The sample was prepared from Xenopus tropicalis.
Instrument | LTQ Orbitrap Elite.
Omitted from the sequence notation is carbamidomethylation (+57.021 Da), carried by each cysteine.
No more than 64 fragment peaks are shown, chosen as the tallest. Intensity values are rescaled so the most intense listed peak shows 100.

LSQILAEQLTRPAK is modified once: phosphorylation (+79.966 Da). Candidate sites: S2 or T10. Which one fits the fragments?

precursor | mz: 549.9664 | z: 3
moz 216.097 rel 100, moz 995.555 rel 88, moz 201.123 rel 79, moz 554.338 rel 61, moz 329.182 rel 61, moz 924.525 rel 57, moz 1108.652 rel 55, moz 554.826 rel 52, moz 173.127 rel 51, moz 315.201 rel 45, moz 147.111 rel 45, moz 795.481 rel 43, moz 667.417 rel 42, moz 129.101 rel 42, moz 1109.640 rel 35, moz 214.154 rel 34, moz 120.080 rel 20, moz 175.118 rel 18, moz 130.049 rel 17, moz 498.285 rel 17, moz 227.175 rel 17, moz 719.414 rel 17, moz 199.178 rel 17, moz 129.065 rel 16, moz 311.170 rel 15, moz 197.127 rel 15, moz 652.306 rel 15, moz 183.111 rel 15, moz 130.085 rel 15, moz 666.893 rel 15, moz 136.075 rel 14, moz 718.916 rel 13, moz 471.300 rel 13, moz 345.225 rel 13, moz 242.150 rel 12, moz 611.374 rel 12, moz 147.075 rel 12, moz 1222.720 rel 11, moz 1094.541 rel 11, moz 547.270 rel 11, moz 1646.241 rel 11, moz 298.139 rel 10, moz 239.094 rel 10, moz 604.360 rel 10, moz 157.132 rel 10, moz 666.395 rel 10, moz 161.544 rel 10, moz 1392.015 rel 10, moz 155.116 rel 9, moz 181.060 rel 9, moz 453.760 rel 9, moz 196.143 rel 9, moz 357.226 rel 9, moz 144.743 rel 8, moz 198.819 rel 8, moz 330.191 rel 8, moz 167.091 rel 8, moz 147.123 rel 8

The site turns out to be T10: LSQILAEQLT(+79.97)RPAK. With the modification on T10 there is a fit to b3 at 329.182, y9++ at 547.270 and y5 at 652.306; with it on S2 there is not.

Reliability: almost certain
Matched peaks: y1 = 147.11 | y3 = 315.20 | y4 = 471.30 | y5 = 652.31 | y9++ = 547.27 | b2 = 201.12 | b3 = 329.18 | y1-H2O = 129.10 | y1-NH3 = 130.09 | y5-H3PO4 = 554.34 | y6-H3PO4 = 667.42 | y7-H3PO4 = 795.48 | y8-H3PO4 = 924.53 | y9-H3PO4 = 995.56 | y9-H3PO4++ = 498.29 | y10-H3PO4 = 1108.65 | y10-H3PO4++ = 554.83 | y11-H3PO4++ = 611.37 | y13-H3PO4++ = 718.92 | b2-H2O = 183.11 | b3-H2O = 311.17 | b12-H3PO4++ = 666.89 | a2 = 173.13 | internal IL-CO = 199.18 | internal QI-CO = 214.15 | internal SQ = 216.10 | internal IL = 227.18 | internal QI = 242.15 | b3 M+1 = 330.19 | y13-H3PO4++ M+1 = 719.41 | y10-H3PO4 M+1 = 1109.64